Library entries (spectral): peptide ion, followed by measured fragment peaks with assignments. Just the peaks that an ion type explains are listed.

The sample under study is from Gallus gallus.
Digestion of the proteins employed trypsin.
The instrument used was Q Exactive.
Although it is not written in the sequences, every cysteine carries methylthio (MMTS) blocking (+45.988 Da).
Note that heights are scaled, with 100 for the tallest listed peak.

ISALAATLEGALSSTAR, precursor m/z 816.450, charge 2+
175.119 [35] = y1
183.116 [76] = b2-H2O
254.150 [56] = b3-H2O
256.165 [98] = ALA internal
272.156 [61] = b3
327.202 [18] = ALAA internal
343.198 [33] = SALA internal
371.192 [16] = LEGA internal
434.237 [11] = y4
504.242 [100] = y5-NH3
521.271 [16] = y5
762.414 [73] = y8
891.454 [74] = y9
1176.626 [73] = y12
1229.634 [15] = y13-H2O
1247.661 [66] = y13
ID confidence: 99%

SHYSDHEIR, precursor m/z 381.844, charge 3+
102.055 [7] = immonium E
110.072 [100] = immonium H
112.088 [4] = immonium R-NH3
136.076 [56] = immonium Y
158.093 [7] = y1-NH3
175.118 [28] = y1
197.106 [17] = a2
225.098 [45] = b2
267.108 [5] = HE internal
277.657 [25] = y4++
288.203 [31] = y2
301.129 [4] = HY internal
335.171 [7] = y5++
352.833 [33] = y8+++
378.685 [19] = y6++
388.161 [6] = b3
399.237 [6] = y3-H2O
417.246 [30] = y3
451.208 [10] = y7-H2O++
460.217 [25] = y7++
475.197 [3] = b4
503.188 [10] = HYSD internal
554.305 [15] = y4
590.218 [7] = b5
669.332 [8] = y5
738.349 [4] = y6-H2O
756.364 [17] = y6
ID confidence: 99%

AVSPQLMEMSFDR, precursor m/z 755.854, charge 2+
101.071 [41] = immonium Q
104.053 [14] = immonium M
120.081 [21] = immonium F
143.118 [58] = a2
171.113 [57] = b2
175.117 [55] = y1
226.120 [73] = PQ internal
258.146 [13] = b3
290.145 [4] = y2
339.201 [27] = PQL internal
426.232 [7] = SPQL internal
437.214 [7] = y3
524.248 [18] = y4
569.753 [12] = y9-H2O++
618.772 [17] = y10-NH3++
627.286 [50] = y10++
655.289 [34] = y5
670.798 [8] = y11++
784.330 [50] = y6
915.370 [86] = y7
1028.452 [100] = y8
1139.482 [20] = y9-NH3
1156.514 [28] = y9
1253.566 [48] = y10
1340.594 [25] = y11
ID confidence: 99%